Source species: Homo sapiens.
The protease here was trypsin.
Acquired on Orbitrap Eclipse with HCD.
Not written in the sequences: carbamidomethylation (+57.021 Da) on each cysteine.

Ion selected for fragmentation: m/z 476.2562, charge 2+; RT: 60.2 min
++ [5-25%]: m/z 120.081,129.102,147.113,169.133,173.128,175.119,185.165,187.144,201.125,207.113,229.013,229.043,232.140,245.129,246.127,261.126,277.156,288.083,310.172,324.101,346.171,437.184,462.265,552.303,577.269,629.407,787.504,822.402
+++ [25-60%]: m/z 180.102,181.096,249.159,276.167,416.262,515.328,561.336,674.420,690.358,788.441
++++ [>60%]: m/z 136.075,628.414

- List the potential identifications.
  - YCLVAIGR | very strong, 99%

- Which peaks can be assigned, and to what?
  175.119 -> y1; 232.140 -> y2; 416.262 -> y4; 515.328 -> y5; 628.414 -> y6; 788.441 -> y7; 324.101 -> b2; 437.184 -> b3; 136.075 -> Imm-Y
Apparently also in the isolation window: YLLVVSTR [z=2] - 276.167 -> y2; 277.156 -> b2; 462.265 -> y4; 561.336 -> y5; 674.420 -> y6; 787.504 -> y7